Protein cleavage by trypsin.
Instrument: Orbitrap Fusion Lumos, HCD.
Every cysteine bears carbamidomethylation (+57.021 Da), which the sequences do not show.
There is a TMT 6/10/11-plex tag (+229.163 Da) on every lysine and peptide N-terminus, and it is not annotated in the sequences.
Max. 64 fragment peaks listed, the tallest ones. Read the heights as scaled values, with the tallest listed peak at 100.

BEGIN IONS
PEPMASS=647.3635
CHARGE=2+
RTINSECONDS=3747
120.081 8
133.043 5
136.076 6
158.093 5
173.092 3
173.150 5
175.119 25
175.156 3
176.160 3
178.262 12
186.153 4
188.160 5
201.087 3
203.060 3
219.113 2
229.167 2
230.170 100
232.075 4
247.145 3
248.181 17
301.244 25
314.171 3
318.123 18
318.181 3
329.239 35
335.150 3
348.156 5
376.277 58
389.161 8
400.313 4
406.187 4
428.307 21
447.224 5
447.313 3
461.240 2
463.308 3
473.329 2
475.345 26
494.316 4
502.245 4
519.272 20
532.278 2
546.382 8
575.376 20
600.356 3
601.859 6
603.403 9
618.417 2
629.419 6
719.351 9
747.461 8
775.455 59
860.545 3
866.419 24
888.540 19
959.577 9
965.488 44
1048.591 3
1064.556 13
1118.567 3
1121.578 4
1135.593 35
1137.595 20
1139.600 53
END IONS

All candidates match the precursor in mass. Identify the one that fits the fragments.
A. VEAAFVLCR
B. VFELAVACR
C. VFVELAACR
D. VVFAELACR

Option: D; peptide: VVFAELACR. In terms of matched b and y ions, the counts are 6 for A, 7 for B, 9 for C and 13 for D.

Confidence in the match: 99%
What each peak is: Imm-F 120.081, Imm-C(cam) 133.043, y1-17 158.093, internal-AE-28 173.092, y1 175.119, internal-AE 201.087, internal-FA 219.113, tag ion 230.170, internal-AC 232.075, internal-VF 247.145, a1 301.244, internal-AEL 314.171, y2-17 318.123, internal-VFA 318.181, b1 329.239, y2 335.150, internal-FAE 348.156, y3-17 389.161, a2 400.313, y3 406.187, b2 428.307, internal-VFAE 447.224, internal-FAEL 461.240, y4-17 502.245, y4 519.272, b3 575.376, y6 719.351, a5 747.461, b5 775.455, a6 860.545, y7 866.419, b6 888.540, b7 959.577, y8 965.488